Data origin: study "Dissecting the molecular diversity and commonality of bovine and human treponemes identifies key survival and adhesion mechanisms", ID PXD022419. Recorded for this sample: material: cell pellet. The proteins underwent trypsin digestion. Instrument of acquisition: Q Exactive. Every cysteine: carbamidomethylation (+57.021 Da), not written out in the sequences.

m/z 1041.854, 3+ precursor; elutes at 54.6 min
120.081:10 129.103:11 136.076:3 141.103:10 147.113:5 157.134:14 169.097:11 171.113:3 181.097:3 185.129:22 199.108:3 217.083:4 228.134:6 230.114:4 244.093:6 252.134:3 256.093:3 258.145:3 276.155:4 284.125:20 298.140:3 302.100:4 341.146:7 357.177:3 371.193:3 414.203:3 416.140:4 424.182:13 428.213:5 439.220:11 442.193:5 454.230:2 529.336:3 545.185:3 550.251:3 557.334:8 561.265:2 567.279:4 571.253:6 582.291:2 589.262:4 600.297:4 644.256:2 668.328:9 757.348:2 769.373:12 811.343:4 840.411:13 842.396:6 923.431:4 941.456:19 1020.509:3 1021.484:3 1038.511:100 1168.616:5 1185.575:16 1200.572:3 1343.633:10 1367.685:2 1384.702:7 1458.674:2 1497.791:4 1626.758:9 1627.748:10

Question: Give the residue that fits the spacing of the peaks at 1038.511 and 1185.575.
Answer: A difference of 147.064 is observed; it matches phenylalanine (F), residue mass 147.068.

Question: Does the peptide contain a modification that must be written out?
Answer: No, none to report.

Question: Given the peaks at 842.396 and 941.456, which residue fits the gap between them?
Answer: The gap equals 99.060 and corresponds to valine (V), which has a residue mass of 99.068.

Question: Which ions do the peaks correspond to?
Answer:
* 120.081 = imm. F
* 129.103 = y1-H2O
* 136.076 = imm. Y
* 141.103 = int PA-CO
* 147.113 = y1
* 157.134 = a2
* 169.097 = int PA
* 171.113 = int PT-CO
* 181.097 = int PT-H2O
* 185.129 = b2
* 199.108 = int PT
* 217.083 = int SE
* 228.134 = int IN
* 230.114 = int TQ
* 244.093 = int NE
* 258.145 = y2-H2O
* 276.155 = y2
* 284.125 = int PAD
* 302.100 = int EGD
* 341.146 = int PADG
* 357.177 = int INE
* 371.193 = int PTAT
* 416.140 = int NEGD
* 428.213 = int AINE
* 439.220 = y3
* 442.193 = int PADGT
* 550.251 = y4-NH3
* 567.279 = y4
* 589.262 = int PADGTF
* 600.297 = int PTATTQ
* 668.328 = y5
* 769.373 = y6
* 840.411 = y7
* 842.396 = b8
* 923.431 = b9-H2O
* 941.456 = b9
* 1020.509 = y9-H2O
* 1021.484 = y9-NH3
* 1038.511 = y9
* 1168.616 = b11
* 1185.575 = y10
* 1343.633 = y12
* 1367.685 = b13-NH3
* 1384.702 = b13
* 1458.674 = y13
* 1497.791 = b14
* 1626.758 = y15
* 1627.748 = y15+i

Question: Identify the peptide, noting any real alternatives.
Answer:
1) IAINEGDEVKVSEIPADGTFPTATTQYEK - very strong, 99%

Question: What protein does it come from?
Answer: Pyruvate:ferredoxin (Flavodoxin) oxidoreductase (HMPREF9195_00206, A0AA87NRN2, Treponema medium), residues 653 to 681.